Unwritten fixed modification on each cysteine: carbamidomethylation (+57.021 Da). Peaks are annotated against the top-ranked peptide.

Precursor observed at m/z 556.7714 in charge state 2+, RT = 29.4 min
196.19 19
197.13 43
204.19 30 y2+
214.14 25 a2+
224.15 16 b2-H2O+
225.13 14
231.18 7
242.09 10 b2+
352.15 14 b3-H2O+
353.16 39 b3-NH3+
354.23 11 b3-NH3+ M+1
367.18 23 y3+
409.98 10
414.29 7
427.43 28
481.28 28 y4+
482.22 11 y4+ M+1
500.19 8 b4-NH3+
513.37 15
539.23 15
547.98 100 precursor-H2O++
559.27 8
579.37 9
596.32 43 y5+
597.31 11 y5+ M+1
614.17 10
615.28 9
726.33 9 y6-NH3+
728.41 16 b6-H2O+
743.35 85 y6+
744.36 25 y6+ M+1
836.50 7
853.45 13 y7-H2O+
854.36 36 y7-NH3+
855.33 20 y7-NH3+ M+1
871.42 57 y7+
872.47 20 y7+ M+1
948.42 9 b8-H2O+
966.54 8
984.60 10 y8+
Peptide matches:
1. QLQFDNYGK, high, 99%
Modifications: none | Elemental formula: C50H73N13O16 | Calculated mass: 1111.5298 Da | Precursor error: -1.4 ppm | Backbone bonds with an ion: 7 of 8 | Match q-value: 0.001 | Precursor neutral mass: 1111.528 Da | Stretches of unproven order: G8-K9

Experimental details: Sample details: organism: enrichment culture (Acetobacterium wieringae and Comamonas sp.); material: cells; medium: H2/bicarbonate minimal medium; treatment: isoprene; time: 10 days. Cleaved with trypsin. Acquired on Orbitrap Fusion Lumos with HCD. Low-resolution MS/MS; allow 0.5 m/z on fragment masses.